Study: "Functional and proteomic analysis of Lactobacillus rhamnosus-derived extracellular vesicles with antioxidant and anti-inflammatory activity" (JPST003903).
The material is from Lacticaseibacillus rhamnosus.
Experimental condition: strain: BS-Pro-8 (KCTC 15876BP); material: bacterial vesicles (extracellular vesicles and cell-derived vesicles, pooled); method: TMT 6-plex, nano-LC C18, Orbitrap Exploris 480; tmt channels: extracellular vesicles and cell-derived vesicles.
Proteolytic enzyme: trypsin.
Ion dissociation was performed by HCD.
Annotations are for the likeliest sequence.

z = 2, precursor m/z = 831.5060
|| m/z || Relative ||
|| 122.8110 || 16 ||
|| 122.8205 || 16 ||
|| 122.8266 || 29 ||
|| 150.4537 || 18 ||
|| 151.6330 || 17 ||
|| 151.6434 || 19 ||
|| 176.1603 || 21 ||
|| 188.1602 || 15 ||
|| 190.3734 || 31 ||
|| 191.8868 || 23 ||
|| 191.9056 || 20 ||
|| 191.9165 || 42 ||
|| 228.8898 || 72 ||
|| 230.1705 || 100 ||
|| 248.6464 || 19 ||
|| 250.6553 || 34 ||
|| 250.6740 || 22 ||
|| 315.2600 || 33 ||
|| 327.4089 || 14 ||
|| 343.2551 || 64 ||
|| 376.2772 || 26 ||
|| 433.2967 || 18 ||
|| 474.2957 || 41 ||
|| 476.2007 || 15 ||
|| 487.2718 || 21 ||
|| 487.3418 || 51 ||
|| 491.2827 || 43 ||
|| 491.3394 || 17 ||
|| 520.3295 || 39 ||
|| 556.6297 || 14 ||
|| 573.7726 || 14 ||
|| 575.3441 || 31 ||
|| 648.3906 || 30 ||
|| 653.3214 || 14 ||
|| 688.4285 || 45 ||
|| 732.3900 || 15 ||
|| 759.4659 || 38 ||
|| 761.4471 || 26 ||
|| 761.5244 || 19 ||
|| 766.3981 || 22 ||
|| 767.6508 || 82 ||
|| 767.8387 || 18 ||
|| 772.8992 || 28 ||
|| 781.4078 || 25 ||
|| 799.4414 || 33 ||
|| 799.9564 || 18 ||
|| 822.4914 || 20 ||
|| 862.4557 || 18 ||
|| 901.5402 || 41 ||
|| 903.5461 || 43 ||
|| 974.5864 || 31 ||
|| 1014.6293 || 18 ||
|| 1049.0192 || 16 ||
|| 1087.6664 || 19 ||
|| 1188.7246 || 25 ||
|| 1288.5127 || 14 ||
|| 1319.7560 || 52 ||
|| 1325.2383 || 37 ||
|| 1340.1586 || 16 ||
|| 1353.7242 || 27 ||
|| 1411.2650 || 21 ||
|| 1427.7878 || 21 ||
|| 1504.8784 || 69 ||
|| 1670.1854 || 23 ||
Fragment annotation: 230.1705 tag ion; 343.2551 b1; 1319.7560 y11; 688.4285 b4; 903.5461 y7; 901.5402 b7; 474.2957 b2; 520.3295 y3; 759.4659 b5; 315.2600 a1; 974.5864 y8; 575.3441 b3; 648.3906 y4; 376.2772 y1; 1188.7246 y10; 1087.6664 y9; 433.2967 y2; 1014.6293 b8
Leading candidate: [+229.1629]-IMTLAAAIQSGK[+229.1629]
Confidence: 0.99
Mods: a TMT 6/10/11-plex tag on the N-terminus and a TMT 6/10/11-plex tag on K12 | Backbone bonds with an ion: 10 of 11 | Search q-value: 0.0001 | Stretches of unproven order: none